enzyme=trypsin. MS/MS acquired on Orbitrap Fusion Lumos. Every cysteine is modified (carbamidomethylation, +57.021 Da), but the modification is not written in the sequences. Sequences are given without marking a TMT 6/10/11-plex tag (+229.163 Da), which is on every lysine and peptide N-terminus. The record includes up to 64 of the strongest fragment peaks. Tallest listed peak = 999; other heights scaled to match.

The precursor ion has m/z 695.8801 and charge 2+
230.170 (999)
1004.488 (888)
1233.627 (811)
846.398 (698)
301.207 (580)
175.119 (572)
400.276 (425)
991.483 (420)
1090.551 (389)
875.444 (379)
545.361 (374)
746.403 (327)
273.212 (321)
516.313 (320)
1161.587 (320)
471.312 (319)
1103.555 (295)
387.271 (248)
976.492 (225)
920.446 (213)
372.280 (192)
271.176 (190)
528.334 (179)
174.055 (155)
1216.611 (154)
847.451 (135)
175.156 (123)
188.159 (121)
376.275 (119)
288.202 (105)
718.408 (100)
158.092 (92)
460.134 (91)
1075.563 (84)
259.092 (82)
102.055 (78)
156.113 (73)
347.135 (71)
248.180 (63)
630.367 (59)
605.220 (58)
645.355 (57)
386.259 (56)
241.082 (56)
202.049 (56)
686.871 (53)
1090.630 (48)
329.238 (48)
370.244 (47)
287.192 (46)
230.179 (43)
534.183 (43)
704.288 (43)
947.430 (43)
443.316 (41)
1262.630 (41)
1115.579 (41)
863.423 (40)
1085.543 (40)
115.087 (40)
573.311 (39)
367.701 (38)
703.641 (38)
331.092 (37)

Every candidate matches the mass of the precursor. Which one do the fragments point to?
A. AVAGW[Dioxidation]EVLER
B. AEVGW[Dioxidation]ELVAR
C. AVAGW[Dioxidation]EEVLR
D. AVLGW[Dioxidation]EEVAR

Candidate C, AVAGW[Dioxidation]EEVLR.

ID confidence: 0.90
Assignments:
175.119	y1
288.202	y2
387.271	y3
516.313	y4
645.355	y5
863.423	y6
920.446	y7
991.483	y8
1090.551	y9
301.207	b1
400.276	b2
471.312	b3
528.334	b4
746.403	b5
875.444	b6
1004.488	b7
1103.555	b8
158.092	y1-NH3
271.176	y2-NH3
370.244	y3-NH3
846.398	y6-NH3
1085.543	b8-H2O
273.212	a1
372.280	a2
443.316	a3
718.408	a5
847.451	a6
976.492	a7
1075.563	a8
686.871	p-H2O 2+
241.082	int EE-H2O
259.092	int EE
347.135	int AGW[Dioxidation]
534.183	int GW[Dioxidation]EE
102.055	imm E
230.170	tag ion